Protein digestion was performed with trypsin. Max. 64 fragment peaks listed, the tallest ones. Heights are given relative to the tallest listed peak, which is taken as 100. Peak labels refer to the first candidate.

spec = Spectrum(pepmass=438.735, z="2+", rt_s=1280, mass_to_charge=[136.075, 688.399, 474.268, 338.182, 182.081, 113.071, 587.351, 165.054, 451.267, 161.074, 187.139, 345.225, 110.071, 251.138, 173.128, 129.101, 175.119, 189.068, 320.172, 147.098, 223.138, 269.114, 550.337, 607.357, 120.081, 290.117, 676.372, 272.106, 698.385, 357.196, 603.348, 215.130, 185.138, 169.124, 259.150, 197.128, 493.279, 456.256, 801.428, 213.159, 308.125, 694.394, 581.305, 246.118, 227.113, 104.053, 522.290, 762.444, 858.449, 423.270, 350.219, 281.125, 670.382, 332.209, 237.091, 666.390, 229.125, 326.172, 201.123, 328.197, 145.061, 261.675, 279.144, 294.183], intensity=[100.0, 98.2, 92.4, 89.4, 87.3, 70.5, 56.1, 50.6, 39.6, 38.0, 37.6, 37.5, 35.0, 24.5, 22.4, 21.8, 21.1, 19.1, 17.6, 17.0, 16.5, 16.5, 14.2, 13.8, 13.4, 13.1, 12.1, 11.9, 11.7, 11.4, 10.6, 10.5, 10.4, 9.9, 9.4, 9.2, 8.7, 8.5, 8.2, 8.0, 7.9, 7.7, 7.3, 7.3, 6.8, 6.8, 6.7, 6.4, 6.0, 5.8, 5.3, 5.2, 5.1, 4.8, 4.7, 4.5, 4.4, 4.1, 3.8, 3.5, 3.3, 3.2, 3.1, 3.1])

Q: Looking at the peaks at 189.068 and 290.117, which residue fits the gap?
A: A residue mass of 101.048, that of threonine (T), matches the observed gap of 101.049.

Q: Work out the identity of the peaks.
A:
175.12 y1
345.23 y3
474.27 y4
587.35 y5
294.18 y5(2+)
688.40 y6
189.07 b2
290.12 b3
328.20 y3-NH3
456.26 y4-H2O
229.13 y4-NH3(2+)
670.38 y6-H2O
801.43 y7-H2O
272.11 b3-H2O
161.07 a2
104.05 imm M

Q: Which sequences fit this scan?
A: {"GMTIEGLR": "99%"}